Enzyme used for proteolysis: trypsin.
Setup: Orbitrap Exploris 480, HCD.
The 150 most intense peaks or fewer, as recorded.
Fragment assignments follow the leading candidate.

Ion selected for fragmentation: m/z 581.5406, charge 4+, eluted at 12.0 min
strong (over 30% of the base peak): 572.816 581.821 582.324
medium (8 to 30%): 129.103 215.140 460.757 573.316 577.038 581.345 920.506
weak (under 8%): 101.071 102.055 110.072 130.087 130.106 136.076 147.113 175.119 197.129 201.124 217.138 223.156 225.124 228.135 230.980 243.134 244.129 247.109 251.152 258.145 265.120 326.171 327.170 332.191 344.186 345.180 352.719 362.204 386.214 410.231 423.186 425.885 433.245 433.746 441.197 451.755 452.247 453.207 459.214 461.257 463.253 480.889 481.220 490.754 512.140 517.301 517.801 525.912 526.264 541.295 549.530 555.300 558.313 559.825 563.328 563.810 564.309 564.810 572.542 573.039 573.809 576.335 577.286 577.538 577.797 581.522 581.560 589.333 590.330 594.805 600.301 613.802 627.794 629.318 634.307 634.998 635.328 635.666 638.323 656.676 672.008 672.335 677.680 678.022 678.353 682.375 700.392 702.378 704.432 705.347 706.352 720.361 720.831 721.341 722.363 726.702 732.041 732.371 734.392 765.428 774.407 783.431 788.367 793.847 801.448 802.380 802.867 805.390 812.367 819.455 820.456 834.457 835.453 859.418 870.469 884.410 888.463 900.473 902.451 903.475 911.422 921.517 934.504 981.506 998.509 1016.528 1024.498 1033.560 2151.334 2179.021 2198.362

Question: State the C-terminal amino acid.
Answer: That is lysine (K).

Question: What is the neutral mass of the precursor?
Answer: 2322.133 Da, which is the difference m/z − 1.00728 multiplied by 4.

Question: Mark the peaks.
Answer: 147.11 [y1 +K]; 332.19 [y3 +NA]; 589.33 [y5 +KE]; 433.25 [y7 2+ +YI]; 490.75 [y8 2+ +D]; 594.81 [y10 2+ +HA]; 638.32 [y11 2+ +S]; 425.89 [y11 3+]; 702.38 [y12 2+ +K]; 635.00 [y16 3+]; 677.68 [y17 3+ +Q]; 732.04 [y18 3+ +Y]; 805.39 [b6]; 129.10 [y1-H2O]; 130.09 [y1-NH3]; 201.12 [y2-NH3]; 629.32 [y11-H2O 2+]; 788.37 [b6-NH3]; 627.79 [b10-H2O 2+]; 720.83 [b12-H2O 2+]; 802.87 [b13-NH3 2+]; 102.06 [a1]; 265.12 [a2]; 577.04 [parent-H2O 4+]; 577.29 [parent-NH3 4+]; 101.07 [imm. Q]; 110.07 [imm. H]; 136.08 [imm. Y]; 130.11 [y1-H2O 13C]; 433.75 [y7 2+ 13C]; 577.54 [parent-NH3 4+ 13C]; 635.33 [y16 3+ 13C]; 635.67 [y16 3+ 13C2]; 732.37 [y18 3+ 13C]

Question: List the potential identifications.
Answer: EYQDRLDKSHADYIKENAK
ID confidence: secure
Also possible: none in contention
Probably co-isolated: ELTDKLTSQK/2 at m/z 581.82, with 243.13 [b2]; 344.19 [b3]; 362.20 [y3]; 459.21 [b4]; 463.25 [y4]; 576.34 [y5]; 700.39 [b6]; 704.43 [y6]; 920.51 [y8]; 1016.53 [b9]